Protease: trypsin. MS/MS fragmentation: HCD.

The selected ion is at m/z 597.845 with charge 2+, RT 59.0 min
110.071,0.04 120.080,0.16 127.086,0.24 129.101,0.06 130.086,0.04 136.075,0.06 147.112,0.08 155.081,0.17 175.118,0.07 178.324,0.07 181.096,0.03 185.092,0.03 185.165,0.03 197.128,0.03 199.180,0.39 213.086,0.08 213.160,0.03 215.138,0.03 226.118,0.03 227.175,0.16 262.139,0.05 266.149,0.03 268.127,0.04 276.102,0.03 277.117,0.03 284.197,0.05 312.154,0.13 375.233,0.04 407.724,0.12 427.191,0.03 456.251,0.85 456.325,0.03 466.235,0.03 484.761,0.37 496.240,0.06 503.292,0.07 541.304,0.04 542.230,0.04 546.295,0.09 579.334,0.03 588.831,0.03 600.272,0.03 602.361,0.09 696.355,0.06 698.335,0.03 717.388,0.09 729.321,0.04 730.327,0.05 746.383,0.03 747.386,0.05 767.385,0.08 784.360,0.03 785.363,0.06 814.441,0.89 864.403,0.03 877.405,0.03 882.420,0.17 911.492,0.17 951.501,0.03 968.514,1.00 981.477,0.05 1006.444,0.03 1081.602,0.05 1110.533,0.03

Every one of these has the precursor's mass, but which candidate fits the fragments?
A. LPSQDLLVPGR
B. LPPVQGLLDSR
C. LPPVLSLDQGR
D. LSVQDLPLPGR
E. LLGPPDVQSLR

E fits best.

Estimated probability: 0.99
Peak annotations:
127.086 → GP-CO internal
155.081 → GP internal
175.118 → y1
185.092 → PD-CO internal
199.180 → a2
213.086 → PD internal
227.175 → b2
284.197 → b3
312.154 → PDV internal
375.233 → y3
407.724 → y7^2
456.251 → y8^2
484.761 → y9^2
503.292 → y4
541.304 → y10^2
602.361 → y5
717.388 → y6
814.441 → y7
911.492 → y8
968.514 → y9
1081.602 → y10